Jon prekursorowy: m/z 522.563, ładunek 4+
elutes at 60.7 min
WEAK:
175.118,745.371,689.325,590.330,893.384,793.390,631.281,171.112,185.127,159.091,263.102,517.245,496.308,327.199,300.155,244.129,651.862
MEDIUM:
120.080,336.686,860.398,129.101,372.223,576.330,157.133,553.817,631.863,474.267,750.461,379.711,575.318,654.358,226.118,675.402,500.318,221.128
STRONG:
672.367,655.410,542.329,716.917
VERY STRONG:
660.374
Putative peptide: SKLAAAILGGVDQIHIKPGAK
Probability correct: 0.90
Elemental formula: C94H163N27O26 | Calculated mass: 2086.2263 Da | Cleavages seen: 9 of 20 | Organism: Homo sapiens | Observed mass: 2086.223 Da | Order taken from the database: S1-A6, G10-V11, Q13-I14, H15-I16, P18-K21
Ions assigned: 129.101 y1-H2O; 157.133 LA-CO internal; 171.112 LG internal; 185.127 LA internal; 226.118 PGA internal; 372.223 y4; 496.308 y9++; 500.318 y5; 542.329 b6; 553.817 y10++; 631.863 y12++; 651.862 y13-NH3++; 655.410 b7; 660.374 y13++; 716.917 y14++; 750.461 y7

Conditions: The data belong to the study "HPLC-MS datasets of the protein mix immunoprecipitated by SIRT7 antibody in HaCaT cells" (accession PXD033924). Species of origin: Homo sapiens. Experimental condition: strain: HaCaT; material: keratinocyte cell lysate; medium: DMEM with 10% fetal bovine serum. Digestion: trypsin. Setup: Orbitrap Fusion, HCD.